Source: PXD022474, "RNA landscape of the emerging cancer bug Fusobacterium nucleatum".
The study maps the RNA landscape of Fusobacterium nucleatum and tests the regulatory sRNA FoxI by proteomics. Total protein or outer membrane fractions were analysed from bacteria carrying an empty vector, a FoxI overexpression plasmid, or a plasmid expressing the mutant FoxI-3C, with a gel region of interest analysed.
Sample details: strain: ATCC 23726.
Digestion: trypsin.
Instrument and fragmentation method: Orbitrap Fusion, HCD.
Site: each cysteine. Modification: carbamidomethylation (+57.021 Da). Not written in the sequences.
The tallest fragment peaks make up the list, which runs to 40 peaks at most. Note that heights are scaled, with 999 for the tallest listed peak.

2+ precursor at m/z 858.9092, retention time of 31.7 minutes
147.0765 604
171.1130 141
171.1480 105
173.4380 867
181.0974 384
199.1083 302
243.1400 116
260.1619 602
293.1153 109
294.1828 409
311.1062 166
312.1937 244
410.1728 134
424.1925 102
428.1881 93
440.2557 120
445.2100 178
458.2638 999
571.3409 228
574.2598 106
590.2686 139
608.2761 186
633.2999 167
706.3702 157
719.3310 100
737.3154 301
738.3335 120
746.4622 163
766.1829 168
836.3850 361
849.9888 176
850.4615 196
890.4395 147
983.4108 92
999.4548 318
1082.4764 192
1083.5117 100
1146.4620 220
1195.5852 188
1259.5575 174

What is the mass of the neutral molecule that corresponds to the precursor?
1715.804 Da [(m/z − 1.00728) × 2].

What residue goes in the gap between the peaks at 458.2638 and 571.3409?
Observed 113.0771, residue mass 113.0841, matched to leucine or isoleucine (L/I).

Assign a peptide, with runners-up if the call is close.
DSNKYEVYM[+15.9949]LPTLQ
Confidence in the match: 99%

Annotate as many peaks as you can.
  458.2638 y4
  147.0765 y1
  260.1619 y2
  294.1828 internal LPT-H2O
  181.0974 internal PT-H2O
  836.3850 b7
  999.4548 b8
  199.1083 internal PT
  737.3154 b6
  312.1937 internal LPT
  571.3409 y5
  1146.4620 b9
  608.2761 b5
  445.2100 b4
  1259.5575 b10
  311.1062 internal YM[+15.9949]
  171.1130 internal PT-CO
  590.2686 b5-H2O
  410.1728 b7-NH3^2
  440.2557 y4-H2O
  243.1400 y2-NH3
  293.1153 internal YE
  424.1925 internal YM[+15.9949]L
  428.1881 b4-NH3

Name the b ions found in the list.
b4, b5, b6, b7, b8, b9 and b10.

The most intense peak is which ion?
The ion y4 accounts for m/z 458.2638: the last 4 residues (PTLQ), charge 1+.

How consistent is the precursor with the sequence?
Theoretical m/z 858.9111; mass error -2.2 ppm.

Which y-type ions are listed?
y1, y2, y4 and y5.